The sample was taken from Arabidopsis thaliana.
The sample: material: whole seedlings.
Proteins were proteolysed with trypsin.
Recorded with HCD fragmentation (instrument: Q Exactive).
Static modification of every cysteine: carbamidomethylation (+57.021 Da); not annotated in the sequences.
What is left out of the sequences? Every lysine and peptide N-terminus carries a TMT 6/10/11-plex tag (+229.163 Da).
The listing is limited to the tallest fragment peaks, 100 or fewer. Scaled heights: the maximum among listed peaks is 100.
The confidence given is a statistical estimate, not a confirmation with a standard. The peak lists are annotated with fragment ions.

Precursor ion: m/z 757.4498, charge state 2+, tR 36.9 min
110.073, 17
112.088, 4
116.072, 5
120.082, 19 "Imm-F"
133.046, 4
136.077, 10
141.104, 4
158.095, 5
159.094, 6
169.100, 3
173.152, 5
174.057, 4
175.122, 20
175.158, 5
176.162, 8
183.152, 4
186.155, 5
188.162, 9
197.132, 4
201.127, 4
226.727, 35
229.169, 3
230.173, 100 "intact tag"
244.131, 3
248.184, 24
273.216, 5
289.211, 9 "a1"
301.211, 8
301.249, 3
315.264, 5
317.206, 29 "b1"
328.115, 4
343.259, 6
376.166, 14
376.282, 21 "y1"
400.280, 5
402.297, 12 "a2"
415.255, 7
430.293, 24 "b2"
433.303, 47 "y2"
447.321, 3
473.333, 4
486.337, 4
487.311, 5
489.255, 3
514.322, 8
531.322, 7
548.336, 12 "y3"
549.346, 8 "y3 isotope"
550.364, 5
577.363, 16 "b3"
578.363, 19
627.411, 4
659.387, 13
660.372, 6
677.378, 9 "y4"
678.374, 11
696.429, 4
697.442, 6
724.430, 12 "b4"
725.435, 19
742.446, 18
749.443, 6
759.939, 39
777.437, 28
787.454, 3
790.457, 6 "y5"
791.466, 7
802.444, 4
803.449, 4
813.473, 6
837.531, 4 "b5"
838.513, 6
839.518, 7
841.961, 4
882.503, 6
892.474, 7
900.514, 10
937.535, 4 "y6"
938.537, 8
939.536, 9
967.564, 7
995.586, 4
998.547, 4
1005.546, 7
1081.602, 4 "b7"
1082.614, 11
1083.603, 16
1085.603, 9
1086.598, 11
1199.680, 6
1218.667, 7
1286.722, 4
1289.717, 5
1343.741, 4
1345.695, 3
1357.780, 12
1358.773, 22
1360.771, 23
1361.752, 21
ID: SIFFIEDGK
Certainty: near certain
Matched intensity: 32%
Bond coverage: 8 of 8